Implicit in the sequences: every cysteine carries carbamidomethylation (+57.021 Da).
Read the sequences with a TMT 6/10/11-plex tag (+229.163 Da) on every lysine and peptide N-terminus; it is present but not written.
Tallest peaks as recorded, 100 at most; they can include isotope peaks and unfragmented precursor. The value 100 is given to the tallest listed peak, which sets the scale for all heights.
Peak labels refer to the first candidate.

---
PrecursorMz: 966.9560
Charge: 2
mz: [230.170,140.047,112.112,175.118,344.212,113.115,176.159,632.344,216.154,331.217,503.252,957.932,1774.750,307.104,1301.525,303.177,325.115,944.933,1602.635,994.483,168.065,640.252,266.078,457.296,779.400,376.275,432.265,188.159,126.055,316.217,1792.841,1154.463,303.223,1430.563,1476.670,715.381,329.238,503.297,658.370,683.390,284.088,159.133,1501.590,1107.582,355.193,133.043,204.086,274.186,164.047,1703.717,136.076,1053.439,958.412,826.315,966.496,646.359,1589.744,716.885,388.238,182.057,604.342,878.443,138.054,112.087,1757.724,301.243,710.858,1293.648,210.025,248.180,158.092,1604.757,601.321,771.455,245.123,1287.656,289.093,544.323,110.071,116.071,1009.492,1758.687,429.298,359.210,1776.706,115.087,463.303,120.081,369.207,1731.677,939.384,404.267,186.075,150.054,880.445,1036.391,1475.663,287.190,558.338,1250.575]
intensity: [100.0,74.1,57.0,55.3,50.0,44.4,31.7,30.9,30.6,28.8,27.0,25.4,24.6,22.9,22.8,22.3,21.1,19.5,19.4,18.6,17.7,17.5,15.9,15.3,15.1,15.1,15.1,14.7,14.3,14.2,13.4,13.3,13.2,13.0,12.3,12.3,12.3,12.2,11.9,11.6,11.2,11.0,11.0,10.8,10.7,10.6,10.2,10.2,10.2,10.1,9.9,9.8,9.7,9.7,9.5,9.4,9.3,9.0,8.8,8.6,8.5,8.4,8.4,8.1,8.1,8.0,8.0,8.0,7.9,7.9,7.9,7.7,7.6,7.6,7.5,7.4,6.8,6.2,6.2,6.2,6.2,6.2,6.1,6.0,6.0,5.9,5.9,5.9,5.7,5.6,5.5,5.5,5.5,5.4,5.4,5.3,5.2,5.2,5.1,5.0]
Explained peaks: y(1) +R = 175.12, y(5) = 640.25, y(7) +GE = 826.32, y(9) +NL = 1053.44, b(1) +T = 331.22, b(2) +T = 432.27, b(3) +A = 503.30, b(4) +E = 632.34, b(8) = 1107.58, b(10) +GE = 1293.65, y(1)-NH3 = 158.09, y(2)-NH3 = 245.12, a(1) = 303.22, a(2) = 404.27, R-NH3 immonium = 112.09, F immonium = 120.08, C(cam) immonium = 133.04, tag ion = 230.17
Top candidate: TTAEFTNLGECSMSR
Estimated confidence: 99%
Formula: C76[13C]4H130N21[15N]O29S2
Theoretical neutral mass: 1931.8920 Da
Mass error: +2.8 ppm
Intensity explained: 24%
Species: Nematostella vectensis
Neutral mass: 1931.897 Da
Order not fixed by the main ion series: F5-T6, N7-L8, G9-E10, C11-S14

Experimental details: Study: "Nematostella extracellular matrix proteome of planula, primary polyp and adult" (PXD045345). Taxon: Nematostella vectensis. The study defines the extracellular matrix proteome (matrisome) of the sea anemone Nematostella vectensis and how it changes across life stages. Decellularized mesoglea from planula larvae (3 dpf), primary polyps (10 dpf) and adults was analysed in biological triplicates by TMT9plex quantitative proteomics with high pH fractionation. Sample details: material: decellularized mesoglea (extracellular matrix). Digest: trypsin. Instrument = Q Exactive.